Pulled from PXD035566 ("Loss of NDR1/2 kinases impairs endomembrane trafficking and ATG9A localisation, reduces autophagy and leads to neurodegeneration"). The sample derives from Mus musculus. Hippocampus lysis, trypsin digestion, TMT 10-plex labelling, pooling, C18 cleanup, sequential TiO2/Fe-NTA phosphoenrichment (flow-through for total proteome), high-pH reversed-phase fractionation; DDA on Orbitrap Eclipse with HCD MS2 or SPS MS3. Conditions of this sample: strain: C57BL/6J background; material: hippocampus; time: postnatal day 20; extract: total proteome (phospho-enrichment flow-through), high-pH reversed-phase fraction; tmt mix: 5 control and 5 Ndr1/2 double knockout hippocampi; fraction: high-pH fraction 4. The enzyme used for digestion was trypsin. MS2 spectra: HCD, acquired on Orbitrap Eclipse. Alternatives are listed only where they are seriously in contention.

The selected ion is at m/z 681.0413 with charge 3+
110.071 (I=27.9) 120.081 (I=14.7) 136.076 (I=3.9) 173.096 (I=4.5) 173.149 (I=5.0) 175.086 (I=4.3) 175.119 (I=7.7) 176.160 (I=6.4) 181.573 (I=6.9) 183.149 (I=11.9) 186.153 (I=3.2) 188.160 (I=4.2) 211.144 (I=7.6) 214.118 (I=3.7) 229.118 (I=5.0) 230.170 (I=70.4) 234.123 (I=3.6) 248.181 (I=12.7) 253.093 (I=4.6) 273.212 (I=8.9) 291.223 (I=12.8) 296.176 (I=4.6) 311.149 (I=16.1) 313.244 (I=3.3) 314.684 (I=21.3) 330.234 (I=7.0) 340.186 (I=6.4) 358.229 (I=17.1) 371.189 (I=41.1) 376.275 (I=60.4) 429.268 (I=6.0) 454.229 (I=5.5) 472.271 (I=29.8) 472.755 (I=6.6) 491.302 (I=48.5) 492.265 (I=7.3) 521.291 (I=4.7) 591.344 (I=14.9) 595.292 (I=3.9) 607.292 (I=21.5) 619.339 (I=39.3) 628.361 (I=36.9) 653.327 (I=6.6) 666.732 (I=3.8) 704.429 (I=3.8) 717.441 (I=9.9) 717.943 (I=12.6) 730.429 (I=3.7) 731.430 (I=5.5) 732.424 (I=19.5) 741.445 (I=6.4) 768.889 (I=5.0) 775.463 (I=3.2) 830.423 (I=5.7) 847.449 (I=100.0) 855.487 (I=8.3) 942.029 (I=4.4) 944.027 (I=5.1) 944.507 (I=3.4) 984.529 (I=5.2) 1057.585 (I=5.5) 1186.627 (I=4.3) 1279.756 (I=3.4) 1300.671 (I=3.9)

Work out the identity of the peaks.
376.28: y1; 491.30: y2; 628.36: y3; 314.68: y3 2+; 741.45: y4; 855.49: y5; 984.53: y6; 358.23: b1; 472.27: b2; 619.34: b3; 732.42: b4; 847.45: b5; 944.51: b6; 1057.59: b7; 1186.63: b8; 1300.67: b9; 830.42: b5-NH3; 330.23: a1; 591.34: a3; 704.43: a4; 183.15: internal PL-CO; 211.14: internal PL; 229.12: internal ID; 253.09: internal HD; 340.19: internal PLQ(deam); 454.23: internal PLQ(deam)N; 110.07: imm(H); 120.08: imm(F); 230.17: whole tag

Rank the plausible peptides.
(tmt)-QNFIDPLQ(deam)NLHDK(tmt), almost certain

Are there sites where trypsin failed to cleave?
It has none.